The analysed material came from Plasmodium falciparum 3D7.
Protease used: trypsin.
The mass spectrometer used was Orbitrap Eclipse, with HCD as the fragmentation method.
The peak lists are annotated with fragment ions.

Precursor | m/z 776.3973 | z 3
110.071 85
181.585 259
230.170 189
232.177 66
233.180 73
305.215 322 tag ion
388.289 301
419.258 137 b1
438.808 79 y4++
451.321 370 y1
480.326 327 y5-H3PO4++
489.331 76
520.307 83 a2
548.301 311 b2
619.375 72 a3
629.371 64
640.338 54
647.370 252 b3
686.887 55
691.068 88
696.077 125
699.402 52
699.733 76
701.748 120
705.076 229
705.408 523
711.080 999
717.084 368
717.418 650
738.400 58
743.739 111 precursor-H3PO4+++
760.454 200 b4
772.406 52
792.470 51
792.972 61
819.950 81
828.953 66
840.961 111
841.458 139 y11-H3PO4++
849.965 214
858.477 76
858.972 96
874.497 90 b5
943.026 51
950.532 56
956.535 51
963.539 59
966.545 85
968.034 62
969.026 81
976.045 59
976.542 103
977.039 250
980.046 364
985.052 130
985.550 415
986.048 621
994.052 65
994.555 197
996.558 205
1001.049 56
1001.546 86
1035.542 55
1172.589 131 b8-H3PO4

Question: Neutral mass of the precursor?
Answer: 2326.170 Da, found by subtracting 1.00728 from the m/z and multiplying the difference by 3.

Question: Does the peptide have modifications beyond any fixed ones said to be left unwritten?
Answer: Yes, this peptide carries a TMTpro tag on the N-terminus, phosphorylation on S6, phosphorylation on T9 and a TMTpro tag on K13.

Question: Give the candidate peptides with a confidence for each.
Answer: [TMTpro]-NEVINS[Phospho]NDT[Phospho]RLRK[TMTpro]
Confidence in the match: near certain

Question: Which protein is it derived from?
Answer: Major facilitator superfamily-related transporter, putative (PF3D7_0614300, C6KSY4), residues 7 to 19.

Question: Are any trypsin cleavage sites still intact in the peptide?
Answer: Cleavage was missed after R10 and R12, for a total of 2.